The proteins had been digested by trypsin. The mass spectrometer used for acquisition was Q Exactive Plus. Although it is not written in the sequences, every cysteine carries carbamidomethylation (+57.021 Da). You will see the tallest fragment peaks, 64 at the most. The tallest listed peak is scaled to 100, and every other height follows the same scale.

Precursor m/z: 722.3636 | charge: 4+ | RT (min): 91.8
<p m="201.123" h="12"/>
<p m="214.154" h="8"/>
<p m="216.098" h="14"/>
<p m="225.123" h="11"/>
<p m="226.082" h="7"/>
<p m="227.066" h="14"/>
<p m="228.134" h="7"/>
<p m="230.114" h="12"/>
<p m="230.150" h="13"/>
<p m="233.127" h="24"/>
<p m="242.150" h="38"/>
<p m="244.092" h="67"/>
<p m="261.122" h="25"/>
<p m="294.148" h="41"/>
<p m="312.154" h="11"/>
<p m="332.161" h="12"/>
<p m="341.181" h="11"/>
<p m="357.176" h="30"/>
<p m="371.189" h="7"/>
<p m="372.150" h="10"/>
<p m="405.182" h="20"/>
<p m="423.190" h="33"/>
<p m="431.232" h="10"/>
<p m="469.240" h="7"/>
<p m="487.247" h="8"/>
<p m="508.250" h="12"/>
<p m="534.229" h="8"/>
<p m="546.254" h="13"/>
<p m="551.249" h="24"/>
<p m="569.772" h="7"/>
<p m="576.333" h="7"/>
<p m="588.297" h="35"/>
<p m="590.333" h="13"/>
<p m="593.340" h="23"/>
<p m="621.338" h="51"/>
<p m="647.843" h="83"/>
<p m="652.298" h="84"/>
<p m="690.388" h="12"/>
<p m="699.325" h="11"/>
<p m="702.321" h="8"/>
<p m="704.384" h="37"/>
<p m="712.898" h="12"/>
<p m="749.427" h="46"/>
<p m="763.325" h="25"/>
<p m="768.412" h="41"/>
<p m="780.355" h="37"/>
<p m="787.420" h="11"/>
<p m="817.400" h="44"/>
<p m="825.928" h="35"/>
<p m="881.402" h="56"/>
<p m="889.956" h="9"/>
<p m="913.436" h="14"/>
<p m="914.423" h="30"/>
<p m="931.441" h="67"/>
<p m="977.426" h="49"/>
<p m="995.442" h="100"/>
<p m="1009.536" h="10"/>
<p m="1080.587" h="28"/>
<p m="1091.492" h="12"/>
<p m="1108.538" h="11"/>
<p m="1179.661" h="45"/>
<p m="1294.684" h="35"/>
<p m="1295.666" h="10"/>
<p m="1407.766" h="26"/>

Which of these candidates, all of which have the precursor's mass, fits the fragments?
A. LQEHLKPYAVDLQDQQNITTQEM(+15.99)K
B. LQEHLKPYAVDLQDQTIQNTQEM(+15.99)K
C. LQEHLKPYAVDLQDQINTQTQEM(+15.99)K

C

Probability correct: 99%
What each peak is: 214.154: a2; 216.098: internal NT; 225.123: b2-NH3; 228.134: internal IN; 230.114: internal TQ; 230.150: y2-CH4SO; 233.127: internal PY-CO; 242.150: b2; 244.092: internal QD; 261.122: internal PY; 294.148: y2; 332.161: internal PYA; 357.176: internal DLQ; 371.189: b3; 372.150: internal QDQ; 405.182: y3-H2O; 423.190: y3; 431.232: internal PYAV; 487.247: y4-CH4SO; 508.250: b4; 534.229: y4-NH3; 546.254: y9-NH3 2+; 551.249: y4; 588.297: y5-CH4SO; 590.333: b10 2+; 593.340: a5; 621.338: b5; 647.843: b11 2+; 652.298: y5; 704.384: b12 2+; 749.427: b6; 763.325: y6-NH3; 768.412: b13 2+; 780.355: y6; 817.400: b14-NH3 2+; 825.928: b14 2+; 881.402: y7; 889.956: b15 2+; 931.441: y8-CH4SO; 977.426: y8-H2O; 995.442: y8; 1009.536: b8; 1080.587: b9; 1091.492: y9-NH3; 1108.538: y9; 1179.661: b10; 1294.684: b11; 1407.766: b12